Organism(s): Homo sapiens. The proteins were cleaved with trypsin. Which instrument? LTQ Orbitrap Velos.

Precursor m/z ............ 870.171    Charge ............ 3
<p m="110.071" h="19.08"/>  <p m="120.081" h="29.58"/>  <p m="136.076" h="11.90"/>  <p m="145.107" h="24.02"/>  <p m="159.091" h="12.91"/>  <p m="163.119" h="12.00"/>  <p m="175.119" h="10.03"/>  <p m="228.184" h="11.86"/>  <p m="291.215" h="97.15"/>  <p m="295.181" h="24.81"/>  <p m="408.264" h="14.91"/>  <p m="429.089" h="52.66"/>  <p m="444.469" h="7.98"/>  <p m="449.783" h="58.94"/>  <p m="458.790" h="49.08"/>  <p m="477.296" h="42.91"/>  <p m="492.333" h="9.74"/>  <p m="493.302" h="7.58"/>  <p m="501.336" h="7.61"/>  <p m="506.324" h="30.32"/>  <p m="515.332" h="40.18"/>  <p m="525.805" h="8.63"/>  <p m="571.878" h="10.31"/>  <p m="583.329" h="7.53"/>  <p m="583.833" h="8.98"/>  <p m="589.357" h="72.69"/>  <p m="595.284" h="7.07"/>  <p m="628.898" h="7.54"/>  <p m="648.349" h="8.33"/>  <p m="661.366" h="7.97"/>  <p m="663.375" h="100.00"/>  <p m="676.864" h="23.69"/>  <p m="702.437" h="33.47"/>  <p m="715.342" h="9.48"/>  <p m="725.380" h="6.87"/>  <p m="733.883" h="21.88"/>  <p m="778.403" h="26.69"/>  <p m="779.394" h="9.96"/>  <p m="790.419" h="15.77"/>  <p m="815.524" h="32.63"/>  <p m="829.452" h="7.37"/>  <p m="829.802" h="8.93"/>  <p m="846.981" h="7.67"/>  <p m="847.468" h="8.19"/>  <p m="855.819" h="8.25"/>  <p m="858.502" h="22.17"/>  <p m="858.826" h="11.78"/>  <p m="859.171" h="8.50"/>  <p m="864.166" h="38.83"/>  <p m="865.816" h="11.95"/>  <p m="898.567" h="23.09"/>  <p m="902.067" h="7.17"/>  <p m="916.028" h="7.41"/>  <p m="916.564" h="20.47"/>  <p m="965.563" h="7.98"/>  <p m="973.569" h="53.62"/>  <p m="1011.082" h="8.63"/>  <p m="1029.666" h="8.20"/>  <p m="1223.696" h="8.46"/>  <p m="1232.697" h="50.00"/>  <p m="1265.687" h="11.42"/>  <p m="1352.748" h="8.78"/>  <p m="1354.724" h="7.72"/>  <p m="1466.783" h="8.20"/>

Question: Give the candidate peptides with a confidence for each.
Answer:
1. [iTRAQ4plex]-K[iTRAQ4plex]GDILTLLNSTNK[iTRAQ4plex]DWWK[iTRAQ4plex] | almost certain, 99%

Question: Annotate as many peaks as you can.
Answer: Imm-W 159.091; y1 291.215; b3²⁺ 295.181; b5²⁺ 408.264; b6-H2O²⁺ 449.783; b6²⁺ 458.790; y2 477.296; b7-H2O²⁺ 506.324; b7²⁺ 515.332; y5²⁺ 525.805; b8²⁺ 571.878; b3 589.357; b9²⁺ 628.898; y3 663.375; y8²⁺ 676.864; b4 702.437; y9-NH3²⁺ 725.380; y9²⁺ 733.883; y4 778.403; y10²⁺ 790.419; b5 815.524; y11²⁺ 846.981; precursor-H2O³⁺ 864.166; b6-H2O 898.567; b6 916.564; b14²⁺ 973.569; b7 1029.666; y7 1265.687; y9 1466.783

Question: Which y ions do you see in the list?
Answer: y1, y2, y3, y4, y5, y7, y8, y9, y10 and y11.

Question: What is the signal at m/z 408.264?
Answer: Assignment for m/z 408.264: b5²⁺, i.e. the first 5 residues (KGDIL), charge 2+.

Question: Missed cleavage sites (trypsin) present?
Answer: n = 2; after K1 and K13.

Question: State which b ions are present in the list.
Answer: b3, b4, b5, b6, b7, b8, b9 and b14.